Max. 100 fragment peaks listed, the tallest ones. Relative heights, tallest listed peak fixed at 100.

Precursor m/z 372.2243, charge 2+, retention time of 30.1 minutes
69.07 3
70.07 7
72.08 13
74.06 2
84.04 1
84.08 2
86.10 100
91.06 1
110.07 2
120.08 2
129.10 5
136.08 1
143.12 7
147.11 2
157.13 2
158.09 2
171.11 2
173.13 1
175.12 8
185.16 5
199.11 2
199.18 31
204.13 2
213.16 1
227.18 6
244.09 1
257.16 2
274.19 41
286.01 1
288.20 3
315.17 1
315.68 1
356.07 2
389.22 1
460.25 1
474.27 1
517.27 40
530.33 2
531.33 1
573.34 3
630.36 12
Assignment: ILGADVR, probability 99%
Modifications: none
Molecular formula: C32H58N10O10
Mass error: +0.4 ppm
Source protein: 1-aminocyclopropane-1-carboxylate deaminase (RAM_31065, A0A9R0P1R1)
Organism: Amycolatopsis mediterranei
Measured neutral mass: 742.434 Da
Order taken from the database: none
Peak assignments:
175.12: y1
274.19: y2
389.22: y3
460.25: y4
517.27: y5
630.36: y6
315.68: y6^2
227.18: b2
158.09: y1-NH3
257.16: y2-NH3
199.18: a2
143.12: int. LG-CO
171.11: int. LG
244.09: int. GAD
72.08: imm(V)
86.10: imm(L/I)

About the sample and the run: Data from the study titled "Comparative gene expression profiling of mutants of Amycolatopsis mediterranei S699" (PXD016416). The analysed material came from Amycolatopsis mediterranei S699. Digestion was done with trypsin. What were the spectra measured on? Q Exactive.